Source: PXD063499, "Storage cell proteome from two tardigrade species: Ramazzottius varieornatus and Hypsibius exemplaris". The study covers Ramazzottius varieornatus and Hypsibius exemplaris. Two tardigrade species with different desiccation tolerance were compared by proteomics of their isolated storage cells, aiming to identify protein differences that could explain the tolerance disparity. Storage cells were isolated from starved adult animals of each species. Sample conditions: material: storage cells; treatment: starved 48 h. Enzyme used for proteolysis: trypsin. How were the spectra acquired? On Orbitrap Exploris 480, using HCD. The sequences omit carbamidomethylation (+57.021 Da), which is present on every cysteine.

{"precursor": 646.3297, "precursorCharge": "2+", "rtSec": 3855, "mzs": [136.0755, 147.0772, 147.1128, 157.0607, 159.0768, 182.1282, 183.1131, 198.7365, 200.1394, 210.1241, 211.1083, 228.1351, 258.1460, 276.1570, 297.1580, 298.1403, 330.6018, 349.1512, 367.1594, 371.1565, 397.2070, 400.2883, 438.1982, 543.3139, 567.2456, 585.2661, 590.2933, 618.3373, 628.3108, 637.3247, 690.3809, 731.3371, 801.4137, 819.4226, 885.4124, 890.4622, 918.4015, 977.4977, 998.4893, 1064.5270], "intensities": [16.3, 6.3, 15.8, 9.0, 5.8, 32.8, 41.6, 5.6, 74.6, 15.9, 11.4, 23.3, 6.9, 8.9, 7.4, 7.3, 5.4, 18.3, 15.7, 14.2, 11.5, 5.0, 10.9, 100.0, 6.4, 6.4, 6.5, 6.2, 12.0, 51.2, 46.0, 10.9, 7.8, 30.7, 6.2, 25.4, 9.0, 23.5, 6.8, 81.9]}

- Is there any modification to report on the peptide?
  Nope.

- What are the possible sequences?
  #1 QVSSAEFPGLEK - confident, 99%

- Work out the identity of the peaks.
  m/z 147.1128: y1
m/z 276.1570: y2
m/z 543.3139: y5
m/z 690.3809: y6
m/z 819.4226: y7
m/z 890.4622: y8
m/z 977.4977: y9
m/z 1064.5270: y10
m/z 228.1351: b2
m/z 258.1460: y2-H2O
m/z 801.4137: y7-H2O
m/z 210.1241: b2-H2O
m/z 211.1083: b2-NH3
m/z 297.1580: b3-H2O
m/z 298.1403: b3-NH3
m/z 731.3371: b7-H2O
m/z 885.4124: b9-H2O
m/z 998.4893: b10-H2O
m/z 200.1394: a2
m/z 637.3247: precursor-H2O++
m/z 159.0768: internal SA
m/z 397.2070: internal PGLE

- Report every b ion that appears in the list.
  b2.

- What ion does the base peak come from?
  m/z 543.3139 is labelled y5, which refers to the last 5 residues (PGLEK), charge 1+.

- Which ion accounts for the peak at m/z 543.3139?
  The m/z 543.3139 peak is y5, meaning the last 5 residues (PGLEK), charge 1+.

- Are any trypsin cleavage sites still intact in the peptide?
  No.